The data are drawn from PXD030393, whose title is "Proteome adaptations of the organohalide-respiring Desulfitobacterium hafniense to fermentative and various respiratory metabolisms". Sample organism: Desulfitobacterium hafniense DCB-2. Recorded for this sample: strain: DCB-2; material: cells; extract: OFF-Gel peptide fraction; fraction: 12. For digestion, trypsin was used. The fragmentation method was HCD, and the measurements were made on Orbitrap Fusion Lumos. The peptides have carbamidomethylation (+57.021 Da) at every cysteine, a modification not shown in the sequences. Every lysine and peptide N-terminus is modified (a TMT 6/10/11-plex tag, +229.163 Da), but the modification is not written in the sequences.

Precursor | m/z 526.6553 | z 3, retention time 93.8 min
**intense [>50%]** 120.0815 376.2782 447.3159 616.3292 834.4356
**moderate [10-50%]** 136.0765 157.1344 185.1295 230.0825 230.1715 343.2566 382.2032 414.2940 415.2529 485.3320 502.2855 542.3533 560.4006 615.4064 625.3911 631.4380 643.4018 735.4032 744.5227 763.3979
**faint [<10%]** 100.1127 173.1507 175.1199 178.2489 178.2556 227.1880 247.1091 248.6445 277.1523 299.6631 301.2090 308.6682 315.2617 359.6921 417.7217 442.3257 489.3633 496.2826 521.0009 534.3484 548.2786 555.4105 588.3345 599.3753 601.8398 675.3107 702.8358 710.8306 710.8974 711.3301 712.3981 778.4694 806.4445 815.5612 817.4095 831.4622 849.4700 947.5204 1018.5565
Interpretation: ANSNFALALAK
Confidence in the match: 99%
Mods: only the fixed ones
Elemental formula: C66[13C]8H122N16[15N]2O19
Precursor mass error: +6.2 ppm
Intensity explained: 65%
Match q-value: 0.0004
From protein: GntR domain protein (Dhaf_1578, B8FPA3)
Location: 76-86
Organism: Desulfitobacterium hafniense
Neutral mass: 1576.944 Da
Residues the ladder does not order: none
Assignments: y1 376.28, y2 447.32, y3 560.40, y4 631.44, y5 744.52, y6 815.56, b1 301.21, b2 415.25, b3 502.29, b4 616.33, b5 763.40, b6 834.44, b7 947.52, b8 1018.56, b6-NH3 817.41, a4 588.33, a5 735.40, a6 806.44, internal AL-CO 157.13, internal AL 185.13, imm(F) 120.08, cleaved tag 230.17